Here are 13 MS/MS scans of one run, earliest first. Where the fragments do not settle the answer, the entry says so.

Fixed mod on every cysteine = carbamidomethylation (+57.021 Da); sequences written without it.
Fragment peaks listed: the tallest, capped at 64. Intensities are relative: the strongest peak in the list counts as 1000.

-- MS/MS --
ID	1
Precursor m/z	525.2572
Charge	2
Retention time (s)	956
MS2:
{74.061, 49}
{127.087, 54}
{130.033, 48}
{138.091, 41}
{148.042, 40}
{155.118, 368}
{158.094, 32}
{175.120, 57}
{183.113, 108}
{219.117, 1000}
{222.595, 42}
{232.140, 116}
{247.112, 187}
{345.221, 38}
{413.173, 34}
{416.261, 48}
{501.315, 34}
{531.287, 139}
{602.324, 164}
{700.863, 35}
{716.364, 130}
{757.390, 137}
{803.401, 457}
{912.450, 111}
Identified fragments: 158.094 = y1-NH3; 175.120 = y1; 183.113 = b2-CH4SO; 219.117 = a2; 232.140 = y2; 247.112 = b2; 345.221 = y3; 416.261 = y4; 531.287 = y5; 602.324 = y6; 716.364 = y7; 803.401 = y8
Top hit: M[+15.9949]VSNAS[+27.9949]ALGR
Confidence: very likely

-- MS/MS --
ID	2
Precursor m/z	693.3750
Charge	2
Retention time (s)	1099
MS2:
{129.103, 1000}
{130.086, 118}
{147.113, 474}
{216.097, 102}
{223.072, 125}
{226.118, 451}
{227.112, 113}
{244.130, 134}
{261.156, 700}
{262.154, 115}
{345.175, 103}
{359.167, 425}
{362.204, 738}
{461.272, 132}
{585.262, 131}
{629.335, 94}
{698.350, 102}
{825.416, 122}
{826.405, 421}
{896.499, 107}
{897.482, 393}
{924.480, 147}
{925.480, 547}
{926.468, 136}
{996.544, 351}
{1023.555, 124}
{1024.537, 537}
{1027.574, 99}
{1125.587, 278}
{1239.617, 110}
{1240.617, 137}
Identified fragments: 129.103 = y1-H2O; 130.086 = y1-NH3; 147.113 = y1; 216.097 = internal TN; 227.112 = b2-NH3; 244.130 = y2-NH3; 261.156 = y2; 345.175 = y3-NH3; 359.167 = b3; 362.204 = y3; 461.272 = y4; 585.262 = b5; 698.350 = b6; 826.405 = b7; 897.482 = a8; 925.480 = b8; 996.544 = a9; 1024.537 = b9; 1027.574 = y9; 1125.587 = b10; 1239.617 = b11; 1240.617 = b11 isotope
Top hit: SRDPQ[+0.9840]LQVVTNK
Confidence: very likely

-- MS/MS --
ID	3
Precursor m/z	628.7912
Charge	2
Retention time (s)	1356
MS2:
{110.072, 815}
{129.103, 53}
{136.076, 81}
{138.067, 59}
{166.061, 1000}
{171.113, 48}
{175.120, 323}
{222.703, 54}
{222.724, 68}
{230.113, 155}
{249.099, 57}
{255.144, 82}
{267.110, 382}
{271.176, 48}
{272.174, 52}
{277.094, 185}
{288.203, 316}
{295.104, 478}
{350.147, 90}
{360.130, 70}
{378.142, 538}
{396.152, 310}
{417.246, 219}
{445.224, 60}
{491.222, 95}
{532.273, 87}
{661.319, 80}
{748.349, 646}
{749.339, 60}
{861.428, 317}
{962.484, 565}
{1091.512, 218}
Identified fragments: 110.072 = H immonium; 138.067 = a1; 166.061 = b1; 175.120 = y1; 267.110 = a2; 271.176 = y2-NH3; 277.094 = b2-H2O; 288.203 = y2; 295.104 = b2; 378.142 = b3-H2O; 396.152 = b3; 417.246 = y3; 491.222 = b4-H2O; 532.273 = y4; 661.319 = y5; 748.349 = y6; 861.428 = y7; 962.484 = y8; 1091.512 = y9
Top hit: [+27.9949]-HETISEDELR
Confidence: very likely

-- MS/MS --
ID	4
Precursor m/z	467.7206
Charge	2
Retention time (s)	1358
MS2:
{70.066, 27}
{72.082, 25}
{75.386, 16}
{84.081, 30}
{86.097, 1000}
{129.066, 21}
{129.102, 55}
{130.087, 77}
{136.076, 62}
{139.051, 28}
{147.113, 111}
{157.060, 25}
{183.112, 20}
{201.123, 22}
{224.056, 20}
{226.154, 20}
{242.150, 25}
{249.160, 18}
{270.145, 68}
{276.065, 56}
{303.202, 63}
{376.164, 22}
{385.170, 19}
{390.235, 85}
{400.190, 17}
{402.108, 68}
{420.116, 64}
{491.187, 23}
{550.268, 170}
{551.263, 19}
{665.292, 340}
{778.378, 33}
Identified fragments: 72.082 = V immonium; 84.081 = K-NH3 immonium; 86.097 = L/I immonium; 129.066 = a2; 129.102 = y1-H2O; 130.087 = y1-NH3; 139.051 = b2-H2O; 147.113 = y1; 157.060 = b2; 242.150 = a3; 270.145 = b3; 276.065 = internal DC; 303.202 = y3; 385.170 = b4; 390.235 = y4; 420.116 = internal DCSG; 550.268 = y5; 665.292 = y6; 778.378 = y7
Top hit: [+27.9949]-GALDCSGVK
Confidence: very likely

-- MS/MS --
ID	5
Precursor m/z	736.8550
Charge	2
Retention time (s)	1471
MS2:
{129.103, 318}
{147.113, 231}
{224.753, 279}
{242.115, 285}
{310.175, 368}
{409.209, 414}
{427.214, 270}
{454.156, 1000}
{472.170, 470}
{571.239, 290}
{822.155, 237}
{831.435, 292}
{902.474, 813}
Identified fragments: 129.103 = y1-H2O; 147.113 = y1; 242.115 = b2; 454.156 = b4-H2O; 472.170 = b4; 571.239 = b5; 831.435 = y8; 902.474 = y9
Top hit: [+27.9949]-VNDDVAAQQATNAK
Confidence: toss-up

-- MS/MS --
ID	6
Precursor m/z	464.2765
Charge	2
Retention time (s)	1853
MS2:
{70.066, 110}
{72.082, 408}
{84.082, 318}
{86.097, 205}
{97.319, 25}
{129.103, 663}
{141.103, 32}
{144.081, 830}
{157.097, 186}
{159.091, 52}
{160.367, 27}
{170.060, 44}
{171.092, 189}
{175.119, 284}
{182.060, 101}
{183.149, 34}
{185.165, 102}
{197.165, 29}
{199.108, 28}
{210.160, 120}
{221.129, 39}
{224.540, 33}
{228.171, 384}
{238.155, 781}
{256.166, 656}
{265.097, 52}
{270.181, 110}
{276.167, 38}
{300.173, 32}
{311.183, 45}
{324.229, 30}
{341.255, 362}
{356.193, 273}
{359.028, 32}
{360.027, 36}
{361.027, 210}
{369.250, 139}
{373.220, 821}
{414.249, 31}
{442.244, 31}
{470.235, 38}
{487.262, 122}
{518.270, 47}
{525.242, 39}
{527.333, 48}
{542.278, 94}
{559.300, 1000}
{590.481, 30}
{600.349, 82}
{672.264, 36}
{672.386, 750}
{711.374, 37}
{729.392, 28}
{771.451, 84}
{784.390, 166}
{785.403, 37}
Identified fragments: 70.066 = P immonium; 72.082 = V immonium; 84.082 = K-NH3 immonium; 86.097 = L/I immonium; 129.103 = a1; 157.097 = b1; 159.091 = W immonium; 175.119 = y1; 199.108 = internal PT; 228.171 = a2; 238.155 = b2-H2O; 256.166 = b2; 276.167 = y2; 300.173 = internal IW; 341.255 = a3; 356.193 = y3-NH3; 369.250 = b3; 373.220 = y3; 542.278 = y4-NH3; 559.300 = y4; 672.386 = y5; 771.451 = y6
Top hit: [+27.9949]-KVIWPTR
Confidence: toss-up
Other candidates: K[+27.9949]VIWPTR - long shot

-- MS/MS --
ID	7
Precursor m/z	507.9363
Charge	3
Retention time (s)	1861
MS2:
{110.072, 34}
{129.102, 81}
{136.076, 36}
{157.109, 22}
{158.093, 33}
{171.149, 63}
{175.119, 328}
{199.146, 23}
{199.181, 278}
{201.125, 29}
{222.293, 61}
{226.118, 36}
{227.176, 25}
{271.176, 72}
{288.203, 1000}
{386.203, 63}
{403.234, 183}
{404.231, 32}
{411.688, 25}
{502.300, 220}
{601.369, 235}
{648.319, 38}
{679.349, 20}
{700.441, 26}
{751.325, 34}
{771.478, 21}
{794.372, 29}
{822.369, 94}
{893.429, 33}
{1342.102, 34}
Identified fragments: 157.109 = y1-H2O; 158.093 = y1-NH3; 171.149 = internal VV-CO; 175.119 = y1; 199.146 = internal VV; 199.181 = a2; 227.176 = b2; 271.176 = y2-NH3; 288.203 = y2; 386.203 = y3-NH3; 403.234 = y3; 411.688 = b7 2+; 502.300 = y4; 601.369 = y5; 648.319 = y11 2+; 700.441 = y6; 751.325 = b6; 771.478 = y7; 794.372 = a7; 822.369 = b7
Top hit: LINKEDAVVVDLR + a calcium ion in place of two protons (+37.947 Da) (site open)
Confidence: very likely

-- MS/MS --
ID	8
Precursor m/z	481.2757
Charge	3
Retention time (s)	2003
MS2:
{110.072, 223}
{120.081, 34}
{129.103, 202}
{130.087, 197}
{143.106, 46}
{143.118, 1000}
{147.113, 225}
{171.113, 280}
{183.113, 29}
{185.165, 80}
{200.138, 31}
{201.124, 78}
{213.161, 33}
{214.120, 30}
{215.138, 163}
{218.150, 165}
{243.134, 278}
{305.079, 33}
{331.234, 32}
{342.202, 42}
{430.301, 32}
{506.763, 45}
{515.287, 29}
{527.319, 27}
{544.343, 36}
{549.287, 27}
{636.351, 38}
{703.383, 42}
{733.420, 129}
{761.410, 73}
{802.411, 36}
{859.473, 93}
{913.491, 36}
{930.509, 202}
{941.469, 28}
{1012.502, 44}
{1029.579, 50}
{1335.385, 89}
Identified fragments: -
Top hit: unidentified

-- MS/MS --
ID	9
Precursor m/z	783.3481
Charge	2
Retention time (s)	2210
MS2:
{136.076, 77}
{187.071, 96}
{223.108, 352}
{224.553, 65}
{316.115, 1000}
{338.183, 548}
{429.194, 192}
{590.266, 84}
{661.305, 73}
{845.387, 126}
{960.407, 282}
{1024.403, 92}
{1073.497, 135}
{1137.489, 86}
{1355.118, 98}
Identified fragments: 136.076 = Y immonium; 187.071 = b2; 316.115 = b3; 338.183 = y2; 429.194 = b4; 590.266 = y4; 661.305 = y5; 845.387 = y7-CH4SO; 1024.403 = y8; 1073.497 = y9-CH4SO; 1137.489 = y9
Top hit: [+27.9949]-SAELLDTM[+15.9949]AHDYR
Confidence: likely
Other candidates: S[+27.9949]AELLDTM[+15.9949]AHDYR - long shot

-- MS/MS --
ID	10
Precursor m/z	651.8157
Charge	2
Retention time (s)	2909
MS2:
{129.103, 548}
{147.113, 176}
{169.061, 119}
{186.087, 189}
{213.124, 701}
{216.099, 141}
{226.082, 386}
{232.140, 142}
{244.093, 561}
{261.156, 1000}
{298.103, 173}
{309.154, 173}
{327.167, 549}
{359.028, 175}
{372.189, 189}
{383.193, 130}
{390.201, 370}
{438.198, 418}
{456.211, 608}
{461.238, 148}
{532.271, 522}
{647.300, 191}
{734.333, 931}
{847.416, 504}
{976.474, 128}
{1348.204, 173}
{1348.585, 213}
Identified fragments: 129.103 = y1-H2O; 147.113 = y1; 186.087 = internal AN; 213.124 = b2; 216.099 = internal NE-CO; 226.082 = internal NE-H2O; 244.093 = internal NE; 261.156 = y2; 309.154 = b3-H2O; 327.167 = b3; 438.198 = b4-H2O; 456.211 = b4; 734.333 = y7; 847.416 = y8
Top hit: [+27.9949]-LANELTDAADNK
Confidence: very likely

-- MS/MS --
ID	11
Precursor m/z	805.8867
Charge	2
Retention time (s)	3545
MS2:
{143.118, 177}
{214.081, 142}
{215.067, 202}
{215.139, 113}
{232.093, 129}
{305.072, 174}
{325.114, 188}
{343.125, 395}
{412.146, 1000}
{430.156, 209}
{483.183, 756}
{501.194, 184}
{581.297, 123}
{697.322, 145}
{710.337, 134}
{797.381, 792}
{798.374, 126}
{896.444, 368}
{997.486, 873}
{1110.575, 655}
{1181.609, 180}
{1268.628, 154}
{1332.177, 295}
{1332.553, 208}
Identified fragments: 215.067 = b2; 215.139 = internal LT; 325.114 = b3-H2O; 343.125 = b3; 412.146 = b4-H2O; 430.156 = b4; 483.183 = b5-H2O; 501.194 = b5; 581.297 = y5; 697.322 = b7-H2O; 710.337 = y6; 797.381 = y7; 896.444 = y8; 997.486 = y9; 1110.575 = y10; 1181.609 = y11; 1268.628 = y12
Top hit: [+27.9949]-DAQSALTVSETTFGR
Confidence: very likely

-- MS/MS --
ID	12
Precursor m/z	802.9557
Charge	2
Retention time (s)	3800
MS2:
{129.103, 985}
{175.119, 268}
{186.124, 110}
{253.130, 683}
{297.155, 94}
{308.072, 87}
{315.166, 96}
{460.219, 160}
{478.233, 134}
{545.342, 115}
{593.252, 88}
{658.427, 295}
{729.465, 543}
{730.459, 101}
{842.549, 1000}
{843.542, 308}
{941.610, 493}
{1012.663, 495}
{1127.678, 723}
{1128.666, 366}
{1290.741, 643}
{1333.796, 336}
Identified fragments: 175.119 = y1; 186.124 = internal GK; 297.155 = b3-H2O; 315.166 = b3; 460.219 = b4-H2O; 478.233 = b4; 545.342 = y5; 593.252 = b5; 658.427 = y6; 729.465 = y7; 842.549 = y8; 941.610 = y9; 1012.663 = y10; 1127.678 = y11; 1290.741 = y12
Top hit: [+27.9949]-TGKYDAVIALGTVIR
Confidence: very likely
Other candidates: T[+27.9949]GKYDAVIALGTVIR - long shot

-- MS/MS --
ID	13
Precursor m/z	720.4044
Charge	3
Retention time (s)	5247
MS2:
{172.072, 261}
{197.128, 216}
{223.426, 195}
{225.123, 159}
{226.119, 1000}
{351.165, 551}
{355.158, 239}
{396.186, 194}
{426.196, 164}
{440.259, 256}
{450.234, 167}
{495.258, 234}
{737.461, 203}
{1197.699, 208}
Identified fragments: 225.123 = b2-NH3; 355.158 = internal PQE; 396.186 = b4; 426.196 = internal PQEA; 440.259 = y4; 495.258 = b5; 737.461 = y7; 1197.699 = y11
Top hit: QIGN[-17.0265]VELPQEAFLAILHVGK
Confidence: long shot
Other candidates: QIGNVELPQ[-17.0265]EAFLAILHVGK - long shot; Q[-17.0265]IGNVELPQEAFLAILHVGK - long shot

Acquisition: Enzyme: trypsin. Note that fragmentation was by HCD.